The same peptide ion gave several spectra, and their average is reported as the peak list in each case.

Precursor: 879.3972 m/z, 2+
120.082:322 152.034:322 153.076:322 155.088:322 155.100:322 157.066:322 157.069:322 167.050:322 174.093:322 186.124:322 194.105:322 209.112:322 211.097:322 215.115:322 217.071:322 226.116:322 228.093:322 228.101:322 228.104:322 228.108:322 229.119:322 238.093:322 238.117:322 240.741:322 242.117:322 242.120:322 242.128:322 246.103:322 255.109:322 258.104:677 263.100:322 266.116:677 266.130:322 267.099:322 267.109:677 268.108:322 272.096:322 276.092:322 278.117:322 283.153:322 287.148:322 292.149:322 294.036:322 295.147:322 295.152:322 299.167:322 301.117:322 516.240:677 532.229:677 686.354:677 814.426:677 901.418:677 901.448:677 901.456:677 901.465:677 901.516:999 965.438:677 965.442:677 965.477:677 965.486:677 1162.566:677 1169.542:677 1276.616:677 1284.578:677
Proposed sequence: ATSSAGGGGFSGAGGSNM(+15.99)LR, probability 0.60
Labelled peaks:
965.442,y10
1169.542,y12
532.229,b7
686.354,y7-CH4SO
814.426,y9-CH4SO
901.448,y10-CH4SO
1162.566,y13-CH4SO
1276.616,y15-CH4SO
242.117,b3-H2O
120.082,imm. F

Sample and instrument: Sample source (organism): Zea mays. Fragmentation | CID.